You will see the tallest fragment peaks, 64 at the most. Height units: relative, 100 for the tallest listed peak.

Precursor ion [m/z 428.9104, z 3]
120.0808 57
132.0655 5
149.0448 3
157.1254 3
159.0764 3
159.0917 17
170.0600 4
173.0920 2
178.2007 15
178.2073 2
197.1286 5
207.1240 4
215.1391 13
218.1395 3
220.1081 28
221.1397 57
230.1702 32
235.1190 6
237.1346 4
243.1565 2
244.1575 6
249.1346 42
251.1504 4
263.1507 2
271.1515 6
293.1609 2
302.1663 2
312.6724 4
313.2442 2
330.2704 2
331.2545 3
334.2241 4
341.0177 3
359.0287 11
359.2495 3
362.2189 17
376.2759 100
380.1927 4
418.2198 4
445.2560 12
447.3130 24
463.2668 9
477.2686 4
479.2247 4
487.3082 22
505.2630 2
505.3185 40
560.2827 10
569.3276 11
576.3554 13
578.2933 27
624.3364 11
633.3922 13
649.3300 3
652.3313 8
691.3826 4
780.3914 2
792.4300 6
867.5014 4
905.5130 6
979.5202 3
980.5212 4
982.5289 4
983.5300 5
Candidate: FGGRPHWAK[TMT6plex] (99%)
Theoretical neutral mass: 1283.7090 Da
Bonds covered: 5 of 8
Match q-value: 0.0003
Protein: L-gulonolactone oxidase (Gulo, P58710)
Position in protein: 390-398
Species: Mus musculus
Measured neutral mass: 1283.709 Da
Order not fixed by the main ion series: G2-R4, P5-H6
Fragment annotation:
immonium F: 120.08
immonium W: 159.09
tag ion: 230.17
b5-H2O²⁺: 249.13
int GGR: 271.15
y1-NH3: 359.25
y1: 376.28
b4: 418.22
y2: 447.31
y8²⁺: 569.33
a6: 624.34
y3: 633.39
b6: 652.33
y5: 867.50

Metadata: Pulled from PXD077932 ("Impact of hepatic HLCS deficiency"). The sample material stems from Mus musculus. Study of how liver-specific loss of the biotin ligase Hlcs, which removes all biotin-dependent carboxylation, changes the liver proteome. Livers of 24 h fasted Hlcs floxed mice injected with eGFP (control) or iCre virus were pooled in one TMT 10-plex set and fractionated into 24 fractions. The sample: run type: fraction series; material: liver; genotype: Hlcs floxed; time: 24 h fasted; tmt mix: eGFP-injected control and iCre-injected Hlcs liver knockout; fraction: 2. The protein sample was treated with trypsin for digestion. For these measurements the instrument was Orbitrap Fusion Lumos and fragmentation was done by HCD.